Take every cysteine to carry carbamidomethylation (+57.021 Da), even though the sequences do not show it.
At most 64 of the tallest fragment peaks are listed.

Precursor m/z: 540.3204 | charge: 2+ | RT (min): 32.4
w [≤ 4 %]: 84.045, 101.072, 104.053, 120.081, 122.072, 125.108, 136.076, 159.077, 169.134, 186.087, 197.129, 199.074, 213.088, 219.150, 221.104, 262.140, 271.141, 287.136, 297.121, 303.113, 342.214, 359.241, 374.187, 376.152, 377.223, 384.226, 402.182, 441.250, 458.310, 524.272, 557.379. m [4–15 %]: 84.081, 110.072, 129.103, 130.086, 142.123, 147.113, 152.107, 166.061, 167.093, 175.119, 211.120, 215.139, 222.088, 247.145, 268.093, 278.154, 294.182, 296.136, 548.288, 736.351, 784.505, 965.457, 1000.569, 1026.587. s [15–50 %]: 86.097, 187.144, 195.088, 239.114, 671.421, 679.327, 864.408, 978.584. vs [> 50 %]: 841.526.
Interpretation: THGINVVAIR - secure
Formula: C47H82N16O13
Calculated monoisotopic mass: 1078.6247 Da
Precursor error: +1.4 ppm
Explained intensity: 53%
Backbone bonds with an ion: 8 of 9
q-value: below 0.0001
Observed mass: 1078.626 Da
Order not shown by the fragments: A8-I9
Labelled peaks: {"175.119": "y1 +R", "359.241": "y3 +AI", "458.310": "y4 +V", "557.379": "y5 +V", "671.421": "y6 +N", "784.505": "y7 +I", "841.526": "y8 +G", "978.584": "y9 +H", "239.114": "b2 +TH", "296.136": "b3 +G", "342.214": "y3-NH3", "221.104": "b2-H2O", "211.120": "a2", "167.093": "internal HG-CO", "195.088": "internal HG", "384.226": "internal GINV", "86.097": "imm L/I", "110.072": "imm H"}
Likely also present: LTGQMGNVMK (2+, m/z 539.77): y1 147.113, b2 215.139, y2 278.154, y3 377.223, y5 548.288, y6 679.327, y8 864.408, y9 965.457

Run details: Conditions of this sample: organism: Treponema phagedenis; material: cell pellet. Protease: trypsin. Acquisition was done on Q Exactive.